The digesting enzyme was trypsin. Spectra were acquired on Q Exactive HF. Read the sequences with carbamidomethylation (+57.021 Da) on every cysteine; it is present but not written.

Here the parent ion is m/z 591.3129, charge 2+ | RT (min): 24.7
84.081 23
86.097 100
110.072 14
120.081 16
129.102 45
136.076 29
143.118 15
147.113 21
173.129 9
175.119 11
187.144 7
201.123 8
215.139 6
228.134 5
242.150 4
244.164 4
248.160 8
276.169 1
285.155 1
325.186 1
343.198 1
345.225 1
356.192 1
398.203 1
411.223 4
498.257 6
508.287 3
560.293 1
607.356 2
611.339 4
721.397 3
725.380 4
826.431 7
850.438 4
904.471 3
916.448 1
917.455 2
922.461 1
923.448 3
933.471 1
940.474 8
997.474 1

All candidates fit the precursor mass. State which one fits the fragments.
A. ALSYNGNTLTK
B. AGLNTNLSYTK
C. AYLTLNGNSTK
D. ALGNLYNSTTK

B, i.e. AGLNTNLSYTK.

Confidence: 99%
Matched peaks: immonium K-NH3 84.081 | immonium L/I 86.097 | y1-H2O 129.102 | immonium Y 136.076 | y1 147.113 | int LS-CO 173.129 | int LS 201.123 | int LN 228.134 | b3 242.150 | y2 248.160 | int GLN 285.155 | b4 356.192 | y3 411.223 | y4 498.257 | y5 611.339 | y6 725.380 | y7 826.431 | b9-H2O 916.448 | y8-H2O 922.461 | y8-NH3 923.448 | y8 940.474